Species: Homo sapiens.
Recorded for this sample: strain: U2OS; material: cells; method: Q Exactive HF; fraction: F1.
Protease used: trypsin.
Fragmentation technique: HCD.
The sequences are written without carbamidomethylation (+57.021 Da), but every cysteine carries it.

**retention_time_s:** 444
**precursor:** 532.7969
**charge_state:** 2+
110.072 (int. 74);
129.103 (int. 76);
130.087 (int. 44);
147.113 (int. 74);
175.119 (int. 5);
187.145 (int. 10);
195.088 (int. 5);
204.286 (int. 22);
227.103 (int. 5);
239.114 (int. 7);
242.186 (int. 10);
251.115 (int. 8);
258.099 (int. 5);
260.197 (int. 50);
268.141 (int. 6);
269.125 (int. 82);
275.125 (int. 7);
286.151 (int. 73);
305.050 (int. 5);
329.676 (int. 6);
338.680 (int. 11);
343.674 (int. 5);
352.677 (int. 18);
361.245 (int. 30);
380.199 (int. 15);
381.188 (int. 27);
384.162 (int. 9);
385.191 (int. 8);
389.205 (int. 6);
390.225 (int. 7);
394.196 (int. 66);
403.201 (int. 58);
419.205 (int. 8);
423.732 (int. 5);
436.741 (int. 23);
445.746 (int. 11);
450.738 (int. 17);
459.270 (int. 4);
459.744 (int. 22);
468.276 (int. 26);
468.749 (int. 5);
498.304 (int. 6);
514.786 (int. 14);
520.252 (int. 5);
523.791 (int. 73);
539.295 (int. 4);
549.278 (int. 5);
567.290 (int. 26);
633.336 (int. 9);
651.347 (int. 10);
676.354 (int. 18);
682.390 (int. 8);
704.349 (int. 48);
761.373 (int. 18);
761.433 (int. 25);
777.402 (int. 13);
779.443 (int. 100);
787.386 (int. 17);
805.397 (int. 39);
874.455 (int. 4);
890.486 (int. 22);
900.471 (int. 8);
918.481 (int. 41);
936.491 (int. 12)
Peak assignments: 147.113: y1+, 260.197: y2+, 361.245: y3+, 498.304: y4+, 682.390: y6+, 779.443: y7+, 390.225: y7++, 468.276: y8++, 286.151: b2+, 567.290: b5+, 704.349: b6+, 352.677: b6++, 805.397: b7+, 403.201: b7++, 918.481: b8+, 459.744: b8++, 129.103: y1-H2O+, 130.087: y1-NH3+, 242.186: y2-H2O+, 761.433: y7-H2O+, 459.270: y8-H2O++, 268.141: b2-H2O+, 269.125: b2-NH3+, 549.278: b5-H2O+, 343.674: b6-H2O++, 787.386: b7-H2O+, 394.196: b7-H2O++, 900.471: b8-H2O+, 450.738: b8-H2O++, 539.295: a5+, 676.354: a6+, 777.402: a7+, 890.486: a8+, 523.791: prec-H2O++, 239.114: HT internal, 419.205: PPSH internal, 520.252: PPSHT internal, 633.336: PPSHTL internal, 110.072: immonium H
Candidate peptides:
1. ERPPSHTLK: 0.99
Modifications: none
Theoretical neutral mass: 1063.5774 Da
Error: +1.7 ppm
Explained intensity: 83%
Bond coverage: 7 of 8
From protein: Autism susceptibility gene 2 protein (AUTS2, Q8WXX7)
Location: 1246-1254
Protein's organism: Homo sapiens
Precursor neutral mass: 1063.579 Da